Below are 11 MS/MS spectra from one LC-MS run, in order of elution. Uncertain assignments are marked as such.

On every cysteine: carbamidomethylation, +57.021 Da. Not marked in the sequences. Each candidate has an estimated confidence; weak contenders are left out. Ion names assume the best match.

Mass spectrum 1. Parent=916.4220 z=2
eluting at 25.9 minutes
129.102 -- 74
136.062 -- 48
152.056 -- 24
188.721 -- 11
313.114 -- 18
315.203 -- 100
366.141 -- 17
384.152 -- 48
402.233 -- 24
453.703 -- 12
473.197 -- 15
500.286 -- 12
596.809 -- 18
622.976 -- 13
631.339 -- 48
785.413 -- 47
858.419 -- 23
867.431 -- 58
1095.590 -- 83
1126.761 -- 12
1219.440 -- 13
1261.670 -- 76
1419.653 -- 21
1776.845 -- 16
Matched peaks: 315.203 (y(3)); 402.233 (y(4)); 785.413 (y(8)); 1095.590 (y(11)); 473.197 (b(5)); 129.102 (y(1)-H2O); 1261.670 (y(13)-H3PO4); 631.339 (y(13)-H3PO4 2+); 313.114 (b(3)-H2O); 384.152 (b(4)-H2O); 1419.653 (b(15)-H3PO4); 867.431 (precursor-H3PO4 2+)
Sequence: ENSAAPS[Phospho]PGRPQSASPAK
Posterior probability: 0.90
Matched intensity: 74%
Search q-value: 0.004
Order taken from the database: E1-A5, P6-S7, P8-R10, P11-A14, P16-K18

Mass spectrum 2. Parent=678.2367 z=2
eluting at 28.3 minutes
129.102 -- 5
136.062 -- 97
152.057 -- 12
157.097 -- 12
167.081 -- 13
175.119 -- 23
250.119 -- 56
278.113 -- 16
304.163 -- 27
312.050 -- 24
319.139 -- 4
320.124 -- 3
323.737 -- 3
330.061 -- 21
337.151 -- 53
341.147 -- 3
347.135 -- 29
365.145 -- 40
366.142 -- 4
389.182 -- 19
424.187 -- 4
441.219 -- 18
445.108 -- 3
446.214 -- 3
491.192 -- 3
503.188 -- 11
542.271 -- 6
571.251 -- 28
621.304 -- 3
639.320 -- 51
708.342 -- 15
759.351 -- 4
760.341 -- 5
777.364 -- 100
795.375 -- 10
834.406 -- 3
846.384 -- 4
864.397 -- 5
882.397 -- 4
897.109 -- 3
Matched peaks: 175.119 (y(1)); 304.163 (y(2)); 441.219 (y(3)); 542.271 (y(4)); 639.320 (y(5)); 424.187 (y(3)-NH3); 621.304 (y(5)-H2O); 708.342 (y(6)-H3PO4); 795.375 (y(7)-H3PO4); 882.397 (y(8)-H3PO4); 278.113 (b(3)-H3PO4); 365.145 (b(4)-H3PO4); 445.108 (b(4)-H2O)
Sequence: [Gln->pyro-Glu]-QS[Phospho]PSSS[Phospho]PTHER
Posterior probability: 0.90
Matched intensity: 29%
Order taken from the database: Q1-S6

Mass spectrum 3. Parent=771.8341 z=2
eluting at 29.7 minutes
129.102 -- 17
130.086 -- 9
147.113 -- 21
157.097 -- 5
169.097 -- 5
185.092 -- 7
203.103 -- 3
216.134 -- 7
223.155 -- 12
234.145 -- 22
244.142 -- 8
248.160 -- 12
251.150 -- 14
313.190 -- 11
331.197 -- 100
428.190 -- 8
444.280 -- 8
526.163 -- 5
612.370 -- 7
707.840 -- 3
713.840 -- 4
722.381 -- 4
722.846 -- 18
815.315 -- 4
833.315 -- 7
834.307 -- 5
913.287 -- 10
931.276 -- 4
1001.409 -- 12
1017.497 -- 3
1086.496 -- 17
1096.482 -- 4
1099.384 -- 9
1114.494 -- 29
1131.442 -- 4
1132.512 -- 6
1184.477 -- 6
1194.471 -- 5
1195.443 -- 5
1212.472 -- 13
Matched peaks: 147.113 (y(1)); 234.145 (y(2)); 331.197 (y(3)); 444.280 (y(4)); 612.370 (y(6)); 1017.497 (y(10)); 244.142 (b(2)); 526.163 (b(4)); 1099.384 (b(10)); 1212.472 (b(11)); 129.102 (y(1)-H2O); 130.086 (y(1)-NH3); 216.134 (y(2)-H2O); 313.190 (y(3)-H2O); 428.190 (b(4)-H3PO4); 833.315 (b(8)-H3PO4); 913.287 (b(8)-H2O); 1001.409 (b(10)-H3PO4); 1114.494 (b(11)-H3PO4); 1194.471 (b(11)-H2O); 1195.443 (b(11)-NH3); 1184.477 (a(11)); 722.846 (precursor-H3PO4 2+); 157.097 (int. SP-CO); 169.097 (int. PA); 185.092 (int. SP)
Sequence: RSS[Phospho]DTCGSPALPSK
Posterior probability: 0.70
Other candidates: RS[Phospho]SDTCGSPALPSK, probability 0.30
Localization is not certain.

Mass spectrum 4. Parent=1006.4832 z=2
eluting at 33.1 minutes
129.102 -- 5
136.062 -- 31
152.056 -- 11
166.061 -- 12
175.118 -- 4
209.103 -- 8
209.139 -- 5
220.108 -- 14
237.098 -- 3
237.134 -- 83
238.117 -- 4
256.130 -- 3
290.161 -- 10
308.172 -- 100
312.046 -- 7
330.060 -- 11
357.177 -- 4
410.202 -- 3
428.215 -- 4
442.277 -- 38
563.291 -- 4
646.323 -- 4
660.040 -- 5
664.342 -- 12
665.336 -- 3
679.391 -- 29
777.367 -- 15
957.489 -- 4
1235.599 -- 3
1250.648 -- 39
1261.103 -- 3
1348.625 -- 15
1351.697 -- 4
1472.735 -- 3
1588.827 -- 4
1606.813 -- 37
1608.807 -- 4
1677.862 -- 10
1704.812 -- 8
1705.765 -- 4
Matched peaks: 175.118 (y(1)); 442.277 (y(4)); 777.367 (y(7)); 1348.625 (y(13)); 1704.812 (y(17)); 237.134 (b(2)); 308.172 (b(3)); 563.291 (b(6)); 664.342 (b(7)); 1235.599 (b(13)); 679.391 (y(7)-H3PO4); 1250.648 (y(13)-H3PO4); 1351.697 (y(14)-H3PO4); 1606.813 (y(17)-H3PO4); 1677.862 (y(18)-H3PO4); 290.161 (b(3)-H2O); 646.323 (b(7)-H2O); 209.139 (a(2)); 957.489 (precursor-H3PO4 2+); 209.103 (int. HA); 238.117 (int. APS-H2O); 256.130 (int. APS); 357.177 (int. PSAT)
Sequence: VHAPSATPSTSAQPAS[Phospho]PVAR
Posterior probability: 0.90
Matched intensity: 78%
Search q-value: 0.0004
Order taken from the database: V1-H2, P4-A6, P8-Q13, P14-S16, P17-A19

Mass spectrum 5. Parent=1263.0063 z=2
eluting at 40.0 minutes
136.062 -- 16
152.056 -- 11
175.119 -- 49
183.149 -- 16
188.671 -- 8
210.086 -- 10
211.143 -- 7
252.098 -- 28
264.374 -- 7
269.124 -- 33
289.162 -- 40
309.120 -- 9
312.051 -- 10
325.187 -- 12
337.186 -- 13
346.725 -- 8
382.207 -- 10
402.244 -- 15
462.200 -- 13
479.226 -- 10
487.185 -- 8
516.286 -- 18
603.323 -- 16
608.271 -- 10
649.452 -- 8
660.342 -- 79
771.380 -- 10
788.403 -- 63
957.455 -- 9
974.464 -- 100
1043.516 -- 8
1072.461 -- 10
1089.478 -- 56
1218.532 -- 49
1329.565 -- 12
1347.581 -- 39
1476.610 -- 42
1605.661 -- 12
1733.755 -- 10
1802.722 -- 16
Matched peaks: 175.119 (y(1)); 289.162 (y(2)); 402.244 (y(3)); 516.286 (y(4)); 603.323 (y(5)); 660.342 (y(6)); 788.403 (y(7)); 974.464 (y(9)); 1089.478 (y(10)); 1218.532 (y(11)); 1347.581 (y(12)); 1476.610 (y(13)); 1605.661 (y(14)); 269.124 (b(3)); 382.207 (b(4)); 771.380 (y(7)-NH3); 957.455 (y(9)-NH3); 1072.461 (y(10)-NH3); 1329.565 (y(12)-H2O); 1802.722 (y(16)-H3PO4); 252.098 (b(3)-NH3); 479.226 (b(5)-NH3); 608.271 (b(6)-NH3); 183.149 (int. PL-CO); 211.143 (int. PL); 325.187 (int. PLN)
Sequence: NGPLNES[Phospho]QEEEEDGEQGSNLNR
Posterior probability: 0.99
Matched intensity: 85%
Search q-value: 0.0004
Order taken from the database: N1-P3, N5-Q8, G14-E15

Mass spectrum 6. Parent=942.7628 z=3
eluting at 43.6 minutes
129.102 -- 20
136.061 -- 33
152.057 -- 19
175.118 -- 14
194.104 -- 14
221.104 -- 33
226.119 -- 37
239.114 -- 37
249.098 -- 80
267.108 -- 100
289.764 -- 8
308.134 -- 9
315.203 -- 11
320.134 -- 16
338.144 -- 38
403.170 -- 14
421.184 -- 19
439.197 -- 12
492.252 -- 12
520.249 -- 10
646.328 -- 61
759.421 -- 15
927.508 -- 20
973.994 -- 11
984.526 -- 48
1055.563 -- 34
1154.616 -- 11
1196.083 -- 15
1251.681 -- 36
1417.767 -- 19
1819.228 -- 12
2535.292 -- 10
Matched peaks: 175.118 (y(1)); 646.328 (y(5)); 759.421 (y(6)); 927.508 (y(8)); 984.526 (y(9)); 1055.563 (y(10)); 1154.616 (y(11)); 1251.681 (y(12)); 267.108 (b(2)); 338.144 (b(3)); 439.197 (b(4)); 1417.767 (y(14)-H3PO4); 973.994 (y(18)-H3PO4 2+); 249.098 (b(2)-H2O); 320.134 (b(3)-H2O); 421.184 (b(4)-H2O); 520.249 (b(5)-H2O); 239.114 (a(2)); 226.119 (int. AGP)
Sequence: EHATVEDEERDPS[Phospho]PVAGPALPPNYR
Posterior probability: 0.99
Matched intensity: 75%
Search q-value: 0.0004
Order taken from the database: E1-H2, V5-S13, P18-A19, P21-Y24

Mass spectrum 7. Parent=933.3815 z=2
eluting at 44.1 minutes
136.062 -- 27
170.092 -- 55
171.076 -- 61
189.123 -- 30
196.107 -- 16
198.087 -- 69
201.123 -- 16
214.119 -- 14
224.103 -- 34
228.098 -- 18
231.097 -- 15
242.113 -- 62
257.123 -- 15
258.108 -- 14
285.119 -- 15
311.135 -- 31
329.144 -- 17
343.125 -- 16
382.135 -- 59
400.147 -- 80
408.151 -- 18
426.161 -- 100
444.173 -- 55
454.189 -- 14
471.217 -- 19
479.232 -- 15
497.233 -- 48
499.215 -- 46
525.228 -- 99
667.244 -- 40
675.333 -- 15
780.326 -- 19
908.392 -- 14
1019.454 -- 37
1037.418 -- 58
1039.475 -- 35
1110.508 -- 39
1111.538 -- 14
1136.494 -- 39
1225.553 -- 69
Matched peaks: 189.123 (y(2)); 1039.475 (y(10)); 1110.508 (y(11)); 1225.553 (y(12)); 171.076 (b(2)-H3PO4); 242.113 (b(3)-H3PO4); 329.144 (b(4)-H3PO4); 444.173 (b(5)-H3PO4); 258.108 (int. GAE)
Sequence: TS[Phospho]ASDVDADNNHLGAEVA
Posterior probability: 0.65
Other candidates: TSAS[Phospho]DVDADNNHLGAEVA, probability 0.15; T[Phospho]SASDVDADNNHLGAEVA, probability 0.10
Localization is not certain.

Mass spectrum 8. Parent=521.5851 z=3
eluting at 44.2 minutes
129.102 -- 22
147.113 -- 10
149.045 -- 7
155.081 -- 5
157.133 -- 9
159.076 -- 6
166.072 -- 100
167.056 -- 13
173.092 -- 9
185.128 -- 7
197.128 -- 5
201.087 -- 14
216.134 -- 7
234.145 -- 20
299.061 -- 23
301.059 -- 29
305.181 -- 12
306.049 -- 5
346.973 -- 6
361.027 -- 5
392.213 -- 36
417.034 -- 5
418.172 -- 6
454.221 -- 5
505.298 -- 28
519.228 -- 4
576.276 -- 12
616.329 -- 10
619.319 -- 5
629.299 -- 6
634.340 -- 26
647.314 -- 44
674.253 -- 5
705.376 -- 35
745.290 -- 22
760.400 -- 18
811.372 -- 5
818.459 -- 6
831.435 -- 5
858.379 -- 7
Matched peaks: 147.113 (y(1)); 234.145 (y(2)); 305.181 (y(3)); 392.213 (y(4)); 505.298 (y(5)); 634.340 (y(6)); 705.376 (y(7)); 818.459 (y(8)); 674.253 (b(6)); 745.290 (b(7)); 858.379 (b(8)); 129.102 (y(1)-H2O); 216.134 (y(2)-H2O); 616.329 (y(6)-H2O); 576.276 (b(6)-H3PO4); 647.314 (b(7)-H3PO4); 760.400 (b(8)-H3PO4); 831.435 (b(9)-H3PO4); 157.133 (int. AL-CO); 159.076 (int. TG); 173.092 (int. AE-CO); 185.128 (int. AL); 201.087 (int. AE)
Sequence: KTGS[Phospho]YGALAEISASK
Posterior probability: 0.65
Other candidates: KT[Phospho]GSYGALAEISASK, probability 0.30
Localization is not certain.

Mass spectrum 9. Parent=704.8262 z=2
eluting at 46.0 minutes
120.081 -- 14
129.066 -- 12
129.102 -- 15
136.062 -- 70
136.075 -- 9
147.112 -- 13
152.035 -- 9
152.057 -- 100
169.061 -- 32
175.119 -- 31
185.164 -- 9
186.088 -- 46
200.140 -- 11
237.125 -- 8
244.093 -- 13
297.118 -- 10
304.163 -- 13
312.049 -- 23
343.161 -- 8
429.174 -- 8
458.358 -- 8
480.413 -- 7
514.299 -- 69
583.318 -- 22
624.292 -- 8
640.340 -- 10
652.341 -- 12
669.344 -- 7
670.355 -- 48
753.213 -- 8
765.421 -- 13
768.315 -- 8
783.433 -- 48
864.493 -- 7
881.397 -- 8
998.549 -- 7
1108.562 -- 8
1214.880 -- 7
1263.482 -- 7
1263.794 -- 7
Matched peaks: 175.119 (y(1)); 304.163 (y(2)); 514.299 (y(4)); 186.088 (b(2)); 429.174 (b(4)); 583.318 (y(5)-H3PO4); 670.355 (y(6)-H3PO4); 783.433 (y(7)-H3PO4); 169.061 (b(2)-NH3); 297.118 (b(3)-NH3); 624.292 (b(6)-NH3); 244.093 (int. QD); 343.161 (int. QDV)
Sequence: GQQDVLSS[Phospho]PLER
Posterior probability: 0.95
Matched intensity: 46%
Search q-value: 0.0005
Order taken from the database: G1-Q2, Q3-D4, V5-S8, P9-L10

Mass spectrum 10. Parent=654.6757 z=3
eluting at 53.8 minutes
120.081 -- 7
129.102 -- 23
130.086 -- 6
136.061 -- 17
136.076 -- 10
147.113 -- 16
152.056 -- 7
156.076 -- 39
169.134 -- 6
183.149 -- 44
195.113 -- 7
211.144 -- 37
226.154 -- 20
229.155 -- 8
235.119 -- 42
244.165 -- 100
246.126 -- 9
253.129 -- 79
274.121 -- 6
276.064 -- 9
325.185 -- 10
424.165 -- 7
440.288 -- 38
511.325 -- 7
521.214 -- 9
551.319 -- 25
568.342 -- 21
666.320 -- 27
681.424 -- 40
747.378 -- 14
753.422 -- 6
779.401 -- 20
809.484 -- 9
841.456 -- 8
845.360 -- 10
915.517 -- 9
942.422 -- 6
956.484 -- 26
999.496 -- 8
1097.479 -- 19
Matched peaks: 147.113 (y(1)); 244.165 (y(2)); 440.288 (y(4)); 568.342 (y(5)); 681.424 (y(6)); 841.456 (y(7)); 956.484 (y(8)); 666.320 (b(6)); 779.401 (b(7)); 129.102 (y(1)-H2O); 130.086 (y(1)-NH3); 226.154 (y(2)-H2O); 551.319 (y(5)-NH3); 511.325 (b(5)-H3PO4); 809.484 (b(8)-H3PO4); 246.126 (int. CI-CO); 274.121 (int. CI); 276.064 (int. DC); 325.185 (int. QPV)
Sequence: KLSS[Phospho]IGIQVDCIQPVPK
Posterior probability: 0.55
Other candidates: KLS[Phospho]SIGIQVDCIQPVPK, probability 0.45
Localization is not certain.

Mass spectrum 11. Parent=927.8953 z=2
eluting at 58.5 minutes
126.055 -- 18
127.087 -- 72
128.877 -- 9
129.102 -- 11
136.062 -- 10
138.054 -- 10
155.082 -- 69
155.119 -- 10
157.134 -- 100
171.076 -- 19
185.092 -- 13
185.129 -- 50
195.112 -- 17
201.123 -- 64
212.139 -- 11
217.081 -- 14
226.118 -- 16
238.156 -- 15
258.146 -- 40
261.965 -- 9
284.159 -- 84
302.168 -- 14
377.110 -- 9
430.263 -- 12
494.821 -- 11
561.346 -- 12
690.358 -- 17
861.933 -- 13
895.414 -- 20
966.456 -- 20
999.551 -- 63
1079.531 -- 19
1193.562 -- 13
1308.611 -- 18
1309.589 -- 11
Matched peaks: 185.129 (b(2)); 895.414 (b(8)); 966.456 (b(9)); 1079.531 (b(10)); 1193.562 (b(11)); 1308.611 (b(12)); 201.123 (y(2)-H3PO4); 302.168 (y(3)-H3PO4); 157.134 (a(2)); 377.110 (int. NDM[Oxidation])
Sequence: AISEELDHALNDM[Oxidation]TS[Phospho]I
Posterior probability: 0.95
Other candidates: AISEELDHALNDM[Oxidation]T[Phospho]SI, probability 0.05
Localization is not certain.
Matched intensity: 36%
Order taken from the database: A1-I2, S3-H8, M13-I16

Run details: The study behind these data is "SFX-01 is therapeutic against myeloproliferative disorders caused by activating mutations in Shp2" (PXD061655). Sampled organism(s): Mus musculus. The study tests whether the sulforaphane complex SFX-01 inhibits hyperactive Shp2 in a Ptpn11 D61G mouse model of Noonan syndrome. For phosphoproteomics, CD11b+ myeloid bone marrow cells from wild-type or Ptpn11 D61G heterozygous mice were treated with PBS or 10 µM SFX-01 for 2 h, and their phosphopeptides were profiled. Digestion was done with trypsin. Source instrument: Q Exactive.